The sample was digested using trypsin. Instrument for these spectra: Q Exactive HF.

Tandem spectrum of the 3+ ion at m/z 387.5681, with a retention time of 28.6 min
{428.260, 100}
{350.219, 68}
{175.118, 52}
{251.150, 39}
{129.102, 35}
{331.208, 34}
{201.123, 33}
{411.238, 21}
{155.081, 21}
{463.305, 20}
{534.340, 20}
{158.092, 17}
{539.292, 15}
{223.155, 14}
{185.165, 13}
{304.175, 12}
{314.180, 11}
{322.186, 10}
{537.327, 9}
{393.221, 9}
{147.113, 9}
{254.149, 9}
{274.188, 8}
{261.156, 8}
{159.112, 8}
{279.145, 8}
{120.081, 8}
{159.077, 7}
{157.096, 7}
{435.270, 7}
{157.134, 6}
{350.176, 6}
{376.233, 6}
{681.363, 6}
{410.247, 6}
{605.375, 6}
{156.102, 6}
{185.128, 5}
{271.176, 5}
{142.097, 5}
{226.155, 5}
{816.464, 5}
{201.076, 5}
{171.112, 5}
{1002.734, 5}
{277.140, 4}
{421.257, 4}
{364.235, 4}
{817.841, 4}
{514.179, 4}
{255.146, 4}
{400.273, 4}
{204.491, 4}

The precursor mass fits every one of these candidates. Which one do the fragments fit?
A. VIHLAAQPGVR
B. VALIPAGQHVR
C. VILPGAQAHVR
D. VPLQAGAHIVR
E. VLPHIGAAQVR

Answer: A

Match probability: 99%
Fragment assignments: [(129.10, "int GV-CO"), (155.08, "int PG"), (157.10, "int GV"), (157.13, "int LA-CO"), (158.09, "y1-NH3+"), (175.12, "y1+"), (185.13, "int LA"), (185.17, "a2+"), (223.16, "int IH-CO"), (251.15, "int IH"), (254.15, "int PGV"), (274.19, "y2+"), (314.18, "y6++"), (322.19, "int HLA"), (331.21, "y3+"), (350.22, "b3+"), (364.24, "int IHL"), (393.22, "int HLAA"), (410.25, "y4-H2O+"), (411.24, "y4-NH3+"), (428.26, "y4+"), (435.27, "int IHLA"), (463.31, "b4+"), (534.34, "b5+"), (539.29, "y5-NH3+"), (605.38, "b6+"), (681.36, "y7-NH3+")]